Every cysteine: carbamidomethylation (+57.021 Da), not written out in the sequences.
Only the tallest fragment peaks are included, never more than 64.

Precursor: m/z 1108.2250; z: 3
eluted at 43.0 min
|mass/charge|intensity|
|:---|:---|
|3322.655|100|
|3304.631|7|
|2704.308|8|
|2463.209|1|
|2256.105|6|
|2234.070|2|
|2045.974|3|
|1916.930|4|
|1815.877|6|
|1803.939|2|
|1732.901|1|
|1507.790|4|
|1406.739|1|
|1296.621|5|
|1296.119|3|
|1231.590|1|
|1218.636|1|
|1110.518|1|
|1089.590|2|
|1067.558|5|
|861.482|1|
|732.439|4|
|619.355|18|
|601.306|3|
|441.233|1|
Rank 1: STQGARPQLQPIETPQADDAEDLEIPSFLR
Conf.: 45%
Alternative assignments: SAQSARPQLQPIETPQADDAEDLEIPSFLR, probability 45%
Assigned peaks (best match):
619.36,y5+
732.44,y6+
861.48,y7+
1089.59,y9+
1218.64,y10+
1815.88,y16+
1916.93,y17+
2045.97,y18+
2256.11,y20+
601.31,b6+
1067.56,b10+
1406.74,b13+
1507.79,b14+
1732.90,b16+
1803.94,b17+
2234.07,b21+
1231.59,b23++
1296.12,b24++
2704.31,b25+
3322.66,precursor+
441.23,internal PIET
1296.62,b24++ iso1

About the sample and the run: Sample: Caulobacter vibrioides NA1000. Experimental condition: strain: NA1000; material: whole cells. Cleavage enzyme: trypsin. Measurements were performed with timsTOF Pro as the instrument.